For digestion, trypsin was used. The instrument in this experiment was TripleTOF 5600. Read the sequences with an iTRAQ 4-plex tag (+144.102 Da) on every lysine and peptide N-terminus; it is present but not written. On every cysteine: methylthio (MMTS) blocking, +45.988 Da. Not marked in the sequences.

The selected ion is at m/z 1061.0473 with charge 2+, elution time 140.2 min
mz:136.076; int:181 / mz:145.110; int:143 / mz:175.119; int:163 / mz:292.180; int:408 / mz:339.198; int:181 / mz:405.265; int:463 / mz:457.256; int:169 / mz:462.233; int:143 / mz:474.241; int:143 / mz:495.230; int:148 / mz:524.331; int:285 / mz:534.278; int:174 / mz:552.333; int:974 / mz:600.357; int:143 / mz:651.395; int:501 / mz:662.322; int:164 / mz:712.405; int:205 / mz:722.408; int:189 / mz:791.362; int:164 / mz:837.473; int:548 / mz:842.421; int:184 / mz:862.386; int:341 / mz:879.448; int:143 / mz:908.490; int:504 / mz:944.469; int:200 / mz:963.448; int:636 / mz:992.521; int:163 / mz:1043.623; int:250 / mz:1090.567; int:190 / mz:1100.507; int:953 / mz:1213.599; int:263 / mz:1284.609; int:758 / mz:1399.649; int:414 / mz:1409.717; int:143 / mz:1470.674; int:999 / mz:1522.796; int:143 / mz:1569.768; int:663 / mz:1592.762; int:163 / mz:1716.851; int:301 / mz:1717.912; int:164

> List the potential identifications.
1. FLFVADAIHTAEAETGER (high, 99%)

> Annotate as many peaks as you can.
175.12: y1 | 462.23: y4 | 662.32: y6 | 791.36: y7 | 862.39: y8 | 963.45: y9 | 1100.51: y10 | 1213.60: y11 | 1284.61: y12 | 1399.65: y13 | 1470.67: y14 | 1569.77: y15 | 1716.85: y16 | 292.18: b1 | 405.27: b2 | 552.33: b3 | 651.40: b4 | 837.47: b6 | 908.49: b7 | 524.33: a3 | 145.11: whole tag

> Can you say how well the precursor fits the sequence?
Since the calculated m/z is 1061.0403, the error works out to +6.6 ppm.

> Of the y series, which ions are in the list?
y1, y4, y6, y7, y8, y9, y10, y11, y12, y13, y14, y15 and y16.